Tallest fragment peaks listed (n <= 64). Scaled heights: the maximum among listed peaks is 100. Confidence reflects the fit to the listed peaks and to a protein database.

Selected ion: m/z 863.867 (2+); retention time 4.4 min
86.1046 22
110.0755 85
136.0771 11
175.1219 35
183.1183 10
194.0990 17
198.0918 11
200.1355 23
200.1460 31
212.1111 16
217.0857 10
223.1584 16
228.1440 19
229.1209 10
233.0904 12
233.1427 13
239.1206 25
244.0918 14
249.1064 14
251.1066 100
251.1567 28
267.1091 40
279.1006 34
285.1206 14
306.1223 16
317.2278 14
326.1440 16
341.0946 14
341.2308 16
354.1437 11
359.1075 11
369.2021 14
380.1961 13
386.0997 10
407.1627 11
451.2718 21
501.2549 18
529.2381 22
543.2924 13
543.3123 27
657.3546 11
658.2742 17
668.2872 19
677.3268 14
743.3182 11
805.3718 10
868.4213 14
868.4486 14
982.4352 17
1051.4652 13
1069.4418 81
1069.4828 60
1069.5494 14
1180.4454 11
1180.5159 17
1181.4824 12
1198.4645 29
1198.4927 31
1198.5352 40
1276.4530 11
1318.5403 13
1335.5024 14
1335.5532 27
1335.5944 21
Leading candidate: DYLHESC[Carbamidomethyl]QNEYLR, near certain
Mods: carbamidomethylation on C7 | Formula: C73H107N21O26S | Calculated monoisotopic mass: 1725.7417 Da | Intensity explained: 39% | Cleavages seen: 7 of 12 | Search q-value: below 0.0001 | Protein: Uncharacterized protein (F7218_05855, A0A0L0Q6R1) | Organism: Helicobacter pylori | Measured neutral mass: 1725.719 Da
Assignments: 251.1066 [a2], 1069.4828 [y8], 1198.5352 [y9], 175.1219 [y1], 279.1006 [b2], 529.2381 [b4], 451.2718 [y3], 1335.5944 [y10], 668.2872 [y10²⁺], 501.2549 [a4], 658.2742 [b5], 982.4352 [y7], 1180.5159 [y9-H2O], 677.3268 [y5-NH3], 1051.4652 [y8-H2O], 380.1961 [int(LHE)], 1318.5403 [y10-NH3], 1181.4824 [y9-NH3], 1276.4530 [b10], 136.0771 [immonium Y], 354.1437 [int(HES)], 407.1627 [int(NEY)], 805.3718 [y6-NH3]

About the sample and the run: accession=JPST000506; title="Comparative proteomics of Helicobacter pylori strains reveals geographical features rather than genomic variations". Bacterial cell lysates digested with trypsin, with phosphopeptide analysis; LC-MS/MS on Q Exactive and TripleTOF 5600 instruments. Digest: trypsin.